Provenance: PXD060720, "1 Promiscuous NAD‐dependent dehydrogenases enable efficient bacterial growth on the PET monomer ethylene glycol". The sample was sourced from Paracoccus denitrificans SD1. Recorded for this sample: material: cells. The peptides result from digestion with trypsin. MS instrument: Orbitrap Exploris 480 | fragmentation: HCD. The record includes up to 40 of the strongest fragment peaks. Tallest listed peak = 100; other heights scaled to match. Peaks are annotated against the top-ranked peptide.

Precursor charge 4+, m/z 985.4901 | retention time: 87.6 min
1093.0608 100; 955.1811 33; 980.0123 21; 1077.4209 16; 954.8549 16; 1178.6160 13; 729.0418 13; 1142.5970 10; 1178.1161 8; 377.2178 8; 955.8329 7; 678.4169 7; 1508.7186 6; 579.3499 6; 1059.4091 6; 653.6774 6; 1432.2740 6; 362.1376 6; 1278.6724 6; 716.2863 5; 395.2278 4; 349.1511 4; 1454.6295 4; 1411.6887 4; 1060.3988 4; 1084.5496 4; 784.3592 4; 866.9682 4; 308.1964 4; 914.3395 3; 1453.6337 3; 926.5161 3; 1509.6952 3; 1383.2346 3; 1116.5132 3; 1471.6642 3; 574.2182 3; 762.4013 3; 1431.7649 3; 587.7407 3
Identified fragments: y8 926.5161; y16(2+) 866.9682; y18(2+) +PE 980.0123; y18(3+) 653.6774; y20(2+) +PE 1093.0608; y20(3+) 729.0418; y21(2+) +V 1142.5970; y22(2+) +A 1178.1161; y26(2+) 1383.2346; y27(2+) +P 1431.7649; y27(3+) 954.8549; b3 +MET 362.1376; b5 +PD 574.2182; b9 1077.4209; y20-NH3(2+) 1084.5496; b9-H2O 1059.4091; b9-NH3 1060.3988; b13-H2O 1453.6337; b13-NH3 1454.6295; internal PPL 308.1964; internal PPLS 395.2278; internal PPLSLA 579.3499; internal PDPNEY 716.2863; y27(3+)+i 955.1811; y22(2+)+i 1178.6160; y27(2+)+i 1432.2740
Possible peptides:
- METPDPNEYPPLSLAVPEPEVRPGGQPDFSHVAIPR	probable, 90%
Mods: none
Calculated monoisotopic mass: 3937.9309 Da
Precursor mass error: +0.1 ppm
Bonds covered: 10 of 35
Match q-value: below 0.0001
From protein: 2-oxoisovalerate dehydrogenase subunit alpha (Pden_4757, A1BBC4)
Location: 1-36
Taxon: Paracoccus denitrificans
Observed mass: 3937.931 Da